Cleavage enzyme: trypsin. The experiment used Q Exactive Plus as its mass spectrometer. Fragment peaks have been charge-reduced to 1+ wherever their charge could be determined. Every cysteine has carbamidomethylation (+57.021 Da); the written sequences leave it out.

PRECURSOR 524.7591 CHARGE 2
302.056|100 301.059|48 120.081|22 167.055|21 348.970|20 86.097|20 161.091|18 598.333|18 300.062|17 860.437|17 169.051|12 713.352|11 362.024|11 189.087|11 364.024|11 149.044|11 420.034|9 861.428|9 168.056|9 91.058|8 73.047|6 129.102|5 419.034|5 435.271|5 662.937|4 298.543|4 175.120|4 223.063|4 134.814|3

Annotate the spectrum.
175.120 [y1 +R]; 435.271 [y3 +FL]; 598.333 [y4 +Y]; 713.352 [y5 +D]; 860.437 [y6 +F]; 189.087 [b2 +TS]; 161.091 [a2]; 86.097 [immonium L/I]; 120.081 [immonium F]

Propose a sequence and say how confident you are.
TSFDYFLR, probability 99%

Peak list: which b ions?
b2.

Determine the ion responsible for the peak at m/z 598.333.
The peak at m/z 598.333 is y4: the last 4 residues (YFLR), charge 1+.